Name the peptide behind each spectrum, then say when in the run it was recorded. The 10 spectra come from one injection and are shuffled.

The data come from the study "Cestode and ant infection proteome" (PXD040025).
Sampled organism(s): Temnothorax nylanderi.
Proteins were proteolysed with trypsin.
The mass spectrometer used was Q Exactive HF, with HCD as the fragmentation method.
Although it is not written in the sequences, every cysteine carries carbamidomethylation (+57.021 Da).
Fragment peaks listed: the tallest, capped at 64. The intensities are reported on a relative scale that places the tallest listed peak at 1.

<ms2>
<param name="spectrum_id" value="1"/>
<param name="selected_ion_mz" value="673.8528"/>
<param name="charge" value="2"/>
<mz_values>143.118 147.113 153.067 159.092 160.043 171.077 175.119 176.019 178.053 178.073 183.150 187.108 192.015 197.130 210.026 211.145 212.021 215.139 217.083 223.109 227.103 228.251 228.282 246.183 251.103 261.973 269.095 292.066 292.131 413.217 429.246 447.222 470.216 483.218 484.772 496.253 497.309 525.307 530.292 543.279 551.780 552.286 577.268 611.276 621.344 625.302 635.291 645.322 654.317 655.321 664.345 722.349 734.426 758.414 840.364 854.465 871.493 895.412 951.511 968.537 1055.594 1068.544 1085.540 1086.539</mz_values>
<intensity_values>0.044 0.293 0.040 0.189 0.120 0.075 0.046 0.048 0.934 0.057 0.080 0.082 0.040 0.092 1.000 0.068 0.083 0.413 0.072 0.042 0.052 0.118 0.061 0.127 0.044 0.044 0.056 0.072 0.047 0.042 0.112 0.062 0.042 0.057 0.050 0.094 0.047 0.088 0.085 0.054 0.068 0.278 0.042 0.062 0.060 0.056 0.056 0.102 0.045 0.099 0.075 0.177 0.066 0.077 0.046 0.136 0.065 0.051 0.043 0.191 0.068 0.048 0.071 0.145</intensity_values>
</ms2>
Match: GAYSPLLDTPNAK
Assignment confidence: confident, 99%
Annotation: 147.11 = y1 +K; 429.25 = y4 +PNA; 530.29 = y5 +T; 645.32 = y6 +D; 758.41 = y7 +L; 871.49 = y8 +L; 968.54 = y9 +P; 484.77 = y9(2+); 1055.59 = y10 +S; 292.13 = b3 +GAY; 854.47 = y8-NH3; 951.51 = y9-NH3
Retention time: 65.6 min

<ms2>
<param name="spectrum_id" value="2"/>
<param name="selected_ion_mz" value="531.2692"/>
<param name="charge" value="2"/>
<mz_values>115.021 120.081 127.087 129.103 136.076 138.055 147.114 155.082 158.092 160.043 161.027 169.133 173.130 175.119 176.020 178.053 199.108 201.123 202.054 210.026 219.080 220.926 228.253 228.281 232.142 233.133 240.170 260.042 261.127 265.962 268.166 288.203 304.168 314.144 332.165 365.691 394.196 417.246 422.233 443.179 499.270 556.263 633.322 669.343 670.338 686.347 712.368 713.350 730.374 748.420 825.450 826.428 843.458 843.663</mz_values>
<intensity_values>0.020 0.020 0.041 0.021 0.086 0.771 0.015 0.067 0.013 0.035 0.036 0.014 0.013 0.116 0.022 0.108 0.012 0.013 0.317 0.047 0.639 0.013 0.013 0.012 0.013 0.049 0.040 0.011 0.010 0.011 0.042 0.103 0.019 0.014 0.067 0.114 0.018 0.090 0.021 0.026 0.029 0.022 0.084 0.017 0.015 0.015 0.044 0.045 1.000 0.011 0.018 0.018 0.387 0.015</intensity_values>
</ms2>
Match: AM(ox)LPTDELR
Assignment confidence: confident, 99%
Annotation: 175.12 = y1 +R; 288.20 = y2 +L; 417.25 = y3 +E; 633.32 = y5 +TD; 730.37 = y6 +P; 365.69 = y6(2+); 843.46 = y7 +L; 422.23 = y7(2+); 219.08 = b2 +AM(ox); 332.17 = b3 +L; 158.09 = y1-NH3; 712.37 = y6-H2O; 713.35 = y6-NH3; 825.45 = y7-H2O; 826.43 = y7-NH3; 155.08 = b2-CH4SO; 268.17 = b3-CH4SO; 304.17 = a3; 499.27 = p-CH4SO(2+); 199.11 = PT internal; 233.13 = M(ox)L-CO internal; 261.13 = M(ox)L internal; 443.18 = PTDE internal; 556.26 = PTDEL internal
Retention time: 54.5 min

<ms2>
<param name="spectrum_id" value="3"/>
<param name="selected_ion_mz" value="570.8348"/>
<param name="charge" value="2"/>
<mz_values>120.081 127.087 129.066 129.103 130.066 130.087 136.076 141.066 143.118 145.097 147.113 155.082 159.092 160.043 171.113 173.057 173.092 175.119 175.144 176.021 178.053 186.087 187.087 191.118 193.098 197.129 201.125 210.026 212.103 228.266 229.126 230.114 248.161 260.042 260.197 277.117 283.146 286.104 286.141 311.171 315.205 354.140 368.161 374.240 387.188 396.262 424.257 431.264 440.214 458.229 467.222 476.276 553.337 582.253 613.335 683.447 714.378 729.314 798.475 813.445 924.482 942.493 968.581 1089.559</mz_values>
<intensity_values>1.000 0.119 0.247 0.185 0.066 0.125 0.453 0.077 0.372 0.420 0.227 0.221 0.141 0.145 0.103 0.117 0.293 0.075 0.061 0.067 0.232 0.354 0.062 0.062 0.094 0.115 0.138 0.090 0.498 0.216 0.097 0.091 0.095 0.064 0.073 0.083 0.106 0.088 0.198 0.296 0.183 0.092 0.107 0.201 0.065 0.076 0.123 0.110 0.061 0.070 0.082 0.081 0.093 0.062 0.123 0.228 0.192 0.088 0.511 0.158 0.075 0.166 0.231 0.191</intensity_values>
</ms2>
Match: ATGIDIPVNLK
Assignment confidence: confident, 99%
Annotation: 147.11 = y1 +K; 260.20 = y2 +L; 374.24 = y3 +N; 683.45 = y6 +IPV; 798.48 = y7 +D; 968.58 = y9 +GI; 173.09 = b2 +AT; 230.11 = b3 +G; 458.23 = b5 +ID; 129.10 = y1-H2O; 130.09 = y1-NH3; 553.34 = y5-NH3; 476.28 = y9-NH3(2+); 155.08 = b2-H2O; 212.10 = b3-H2O; 440.21 = b5-H2O; 145.10 = a2; 286.14 = GID internal; 311.17 = PVN internal; 387.19 = TGID internal; 424.26 = IPVN internal
Retention time: 82.8 min

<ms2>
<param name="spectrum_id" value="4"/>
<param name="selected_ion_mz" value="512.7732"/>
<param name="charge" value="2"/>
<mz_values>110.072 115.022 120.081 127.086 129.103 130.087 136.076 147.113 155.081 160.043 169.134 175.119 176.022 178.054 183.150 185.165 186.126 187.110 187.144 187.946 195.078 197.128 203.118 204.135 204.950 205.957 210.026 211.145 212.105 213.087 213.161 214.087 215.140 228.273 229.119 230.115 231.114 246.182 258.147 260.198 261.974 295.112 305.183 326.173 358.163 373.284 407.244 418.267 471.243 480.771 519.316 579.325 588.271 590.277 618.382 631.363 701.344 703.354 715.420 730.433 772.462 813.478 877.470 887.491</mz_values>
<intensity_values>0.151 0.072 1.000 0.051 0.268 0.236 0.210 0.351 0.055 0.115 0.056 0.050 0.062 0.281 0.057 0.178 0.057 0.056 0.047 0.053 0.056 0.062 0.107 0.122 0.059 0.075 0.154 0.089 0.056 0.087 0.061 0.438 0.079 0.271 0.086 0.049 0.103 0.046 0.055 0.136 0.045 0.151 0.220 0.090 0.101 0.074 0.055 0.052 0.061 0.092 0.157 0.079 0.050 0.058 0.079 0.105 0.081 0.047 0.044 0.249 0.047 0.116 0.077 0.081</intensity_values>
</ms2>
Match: FM(ox)VEEILK
Assignment confidence: confident, 99%
Annotation: 147.11 = y1 +K; 260.20 = y2 +L; 373.28 = y3 +I; 631.36 = y5 +EE; 730.43 = y6 +V; 877.47 = y7 +M(ox); 295.11 = b2 +FM(ox); 129.10 = y1-H2O; 130.09 = y1-NH3; 813.48 = y7-CH4SO; 231.11 = b2-CH4SO; 588.27 = b5-CH4SO; 358.16 = VEE internal; 471.24 = VEEI internal; 120.08 = Imm-F
Retention time: 79.9 min

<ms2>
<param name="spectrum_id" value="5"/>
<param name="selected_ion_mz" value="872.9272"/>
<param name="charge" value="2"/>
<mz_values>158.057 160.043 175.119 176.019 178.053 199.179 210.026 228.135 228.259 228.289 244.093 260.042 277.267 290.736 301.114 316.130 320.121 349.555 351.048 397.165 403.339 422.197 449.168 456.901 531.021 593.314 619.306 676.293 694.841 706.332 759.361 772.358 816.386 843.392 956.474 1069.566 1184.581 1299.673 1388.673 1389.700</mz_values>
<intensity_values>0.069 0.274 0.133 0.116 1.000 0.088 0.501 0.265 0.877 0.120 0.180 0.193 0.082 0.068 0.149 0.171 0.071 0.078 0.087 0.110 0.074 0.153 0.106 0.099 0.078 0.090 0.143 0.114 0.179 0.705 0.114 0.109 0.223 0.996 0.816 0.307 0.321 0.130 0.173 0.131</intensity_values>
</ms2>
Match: INEGFDILHSGNCLR
Assignment confidence: confident, 99%
Annotation: 175.12 = y1 +R; 619.31 = y5; 706.33 = y6 +S; 843.39 = y7 +H; 422.20 = y7(2+); 956.47 = y8 +L; 1069.57 = y9 +I; 1184.58 = y10 +D; 1388.67 = y12 +GF; 694.84 = y12(2+); 759.36 = y13(2+) +E; 816.39 = y14(2+) +N; 228.14 = b2 +IN; 676.29 = b6; 772.36 = b7-NH3; 244.09 = NE internal; 301.11 = NEG internal; 449.17 = EGFD internal
Retention time: 77.3 min

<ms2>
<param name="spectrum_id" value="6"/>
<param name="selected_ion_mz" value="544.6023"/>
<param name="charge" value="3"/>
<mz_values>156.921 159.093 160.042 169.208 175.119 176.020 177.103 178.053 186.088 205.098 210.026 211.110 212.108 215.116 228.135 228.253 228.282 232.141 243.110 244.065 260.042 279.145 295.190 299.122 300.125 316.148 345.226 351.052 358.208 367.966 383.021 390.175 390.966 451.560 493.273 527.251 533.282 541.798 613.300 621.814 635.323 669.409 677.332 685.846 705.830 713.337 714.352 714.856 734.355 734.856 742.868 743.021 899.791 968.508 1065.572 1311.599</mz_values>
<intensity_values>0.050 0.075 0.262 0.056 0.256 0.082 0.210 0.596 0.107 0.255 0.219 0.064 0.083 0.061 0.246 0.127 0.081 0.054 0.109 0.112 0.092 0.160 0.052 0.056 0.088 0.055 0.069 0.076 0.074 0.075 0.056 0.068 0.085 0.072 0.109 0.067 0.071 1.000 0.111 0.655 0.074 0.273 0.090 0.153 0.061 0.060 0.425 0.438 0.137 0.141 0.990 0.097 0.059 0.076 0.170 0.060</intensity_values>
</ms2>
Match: FGGQCPCRPNIIGR
Assignment confidence: confident, 99%
Annotation: 175.12 = y1 +R; 232.14 = y2 +G; 345.23 = y3 +I; 669.41 = y6 +PNI; 493.27 = y8(2+) +CR; 541.80 = y9(2+) +P; 621.81 = y10(2+) +C; 685.85 = y11(2+) +Q; 714.35 = y12(2+) +G; 742.87 = y13(2+) +G; 205.10 = b2 +FG; 390.18 = b4 +GQ; 215.12 = y2-NH3; 968.51 = y8-NH3; 1065.57 = y9-NH3; 533.28 = y9-NH3(2+); 613.30 = y10-NH3(2+); 677.33 = y11-NH3(2+); 734.36 = y13-NH3(2+); 177.10 = a2; 186.09 = GQ internal; 228.14 = NI internal; 243.11 = GGQ internal; 714.86 = y12(2+) M+1; 734.86 = y13-NH3(2+) M+1
Retention time: 49.1 min

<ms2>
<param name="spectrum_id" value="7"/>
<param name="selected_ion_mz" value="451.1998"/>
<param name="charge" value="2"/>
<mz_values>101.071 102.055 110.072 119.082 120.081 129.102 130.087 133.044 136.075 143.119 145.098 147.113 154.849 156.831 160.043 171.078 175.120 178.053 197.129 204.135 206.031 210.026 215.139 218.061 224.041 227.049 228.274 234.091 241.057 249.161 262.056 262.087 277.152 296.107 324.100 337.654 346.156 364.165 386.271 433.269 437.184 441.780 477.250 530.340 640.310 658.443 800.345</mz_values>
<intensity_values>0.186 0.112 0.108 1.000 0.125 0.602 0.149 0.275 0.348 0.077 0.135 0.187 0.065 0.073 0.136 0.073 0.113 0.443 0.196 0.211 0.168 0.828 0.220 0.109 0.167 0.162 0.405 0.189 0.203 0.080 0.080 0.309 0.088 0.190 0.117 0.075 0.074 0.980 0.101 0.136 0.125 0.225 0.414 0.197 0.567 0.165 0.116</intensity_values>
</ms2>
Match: TCYICGK
Assignment confidence: confident, 99%
Annotation: 147.11 = y1 +K; 204.14 = y2 +G; 364.17 = y3 +C; 477.25 = y4 +I; 640.31 = y5 +Y; 800.35 = y6 +C; 262.09 = b2 +TC; 129.10 = y1-H2O; 130.09 = y1-NH3; 346.16 = y3-H2O; 234.09 = a2; 437.18 = CYI internal; 133.04 = Imm-C(cam); 136.08 = Imm-Y
Retention time: 28.2 min

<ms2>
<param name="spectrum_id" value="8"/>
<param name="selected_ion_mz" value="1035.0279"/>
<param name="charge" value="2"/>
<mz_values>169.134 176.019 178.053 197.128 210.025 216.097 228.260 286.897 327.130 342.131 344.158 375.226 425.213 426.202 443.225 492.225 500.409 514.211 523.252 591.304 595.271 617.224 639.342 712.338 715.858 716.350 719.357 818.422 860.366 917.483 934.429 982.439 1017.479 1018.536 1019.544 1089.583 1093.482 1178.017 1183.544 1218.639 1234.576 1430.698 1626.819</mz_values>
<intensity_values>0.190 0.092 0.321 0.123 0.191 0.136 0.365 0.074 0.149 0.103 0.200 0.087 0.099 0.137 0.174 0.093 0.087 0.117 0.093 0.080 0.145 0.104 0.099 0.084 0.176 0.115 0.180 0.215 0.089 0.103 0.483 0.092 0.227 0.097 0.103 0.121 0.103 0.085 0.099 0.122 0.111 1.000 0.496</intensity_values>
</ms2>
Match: VNTGAPVPDEATVVQVEDTK
Assignment confidence: confident, 99%
Annotation: 492.23 = y4; 591.30 = y5 +V; 719.36 = y6 +Q; 818.42 = y7 +V; 917.48 = y8 +V; 1018.54 = y9 +T; 1089.58 = y10 +A; 1218.64 = y11 +E; 1430.70 = y13 +PD; 715.86 = y13(2+); 1626.82 = y15 +PV; 443.23 = b5; 639.34 = b7 +PV; 425.21 = b5-H2O; 426.20 = b5-NH3; 523.25 = b6-NH3; 1234.58 = b13-NH3; 169.13 = PV-CO internal; 197.13 = PV internal; 216.10 = NT internal; 342.13 = PDE internal; 344.16 = NTGA internal; 514.21 = PDEAT internal; 1019.54 = y9 M+1
Retention time: 73.5 min

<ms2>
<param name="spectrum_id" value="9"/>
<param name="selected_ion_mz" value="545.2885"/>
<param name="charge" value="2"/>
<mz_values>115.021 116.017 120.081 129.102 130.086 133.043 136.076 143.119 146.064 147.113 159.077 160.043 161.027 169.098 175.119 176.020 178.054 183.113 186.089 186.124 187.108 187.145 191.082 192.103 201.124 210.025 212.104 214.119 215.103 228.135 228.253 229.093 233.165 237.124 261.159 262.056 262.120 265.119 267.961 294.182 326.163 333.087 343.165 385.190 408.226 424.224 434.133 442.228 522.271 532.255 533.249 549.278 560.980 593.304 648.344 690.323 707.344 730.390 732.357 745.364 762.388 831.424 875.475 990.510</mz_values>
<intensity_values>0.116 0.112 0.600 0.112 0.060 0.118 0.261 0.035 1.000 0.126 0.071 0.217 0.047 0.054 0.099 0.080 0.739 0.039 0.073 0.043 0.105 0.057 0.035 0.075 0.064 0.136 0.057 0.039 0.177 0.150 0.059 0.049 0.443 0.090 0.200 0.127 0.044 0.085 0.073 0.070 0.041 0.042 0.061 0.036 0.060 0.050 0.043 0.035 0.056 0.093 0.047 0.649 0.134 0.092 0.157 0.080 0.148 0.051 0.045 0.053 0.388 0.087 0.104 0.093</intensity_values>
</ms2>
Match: VDINVPNYR
Assignment confidence: confident, 99%
Annotation: 175.12 = y1 +R; 549.28 = y4 +PNY; 648.34 = y5 +V; 762.39 = y6 +N; 875.48 = y7 +I; 990.51 = y8 +D; 215.10 = b2 +VD; 442.23 = b4 +IN; 532.26 = y4-NH3; 745.36 = y6-NH3; 424.22 = b4-H2O; 187.11 = a2; 136.08 = Imm-Y
Retention time: 62.2 min

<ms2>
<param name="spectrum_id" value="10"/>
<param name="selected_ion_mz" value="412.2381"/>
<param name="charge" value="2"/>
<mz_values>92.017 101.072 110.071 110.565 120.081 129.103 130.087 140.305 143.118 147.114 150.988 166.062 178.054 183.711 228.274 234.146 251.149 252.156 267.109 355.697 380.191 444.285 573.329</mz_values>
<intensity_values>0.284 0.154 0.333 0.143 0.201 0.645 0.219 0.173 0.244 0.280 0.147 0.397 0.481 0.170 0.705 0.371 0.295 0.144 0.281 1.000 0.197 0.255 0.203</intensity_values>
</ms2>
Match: IHEPISK
Assignment confidence: confident, 98%
Annotation: 147.11 = y1 +K; 234.15 = y2 +S; 444.29 = y4 +PI; 573.33 = y5 +E; 355.70 = y6(2+) +H; 251.15 = b2 +IH; 380.19 = b3 +E; 129.10 = y1-H2O; 130.09 = y1-NH3; 267.11 = HE internal; 110.07 = Imm-H
Retention time: 20.5 min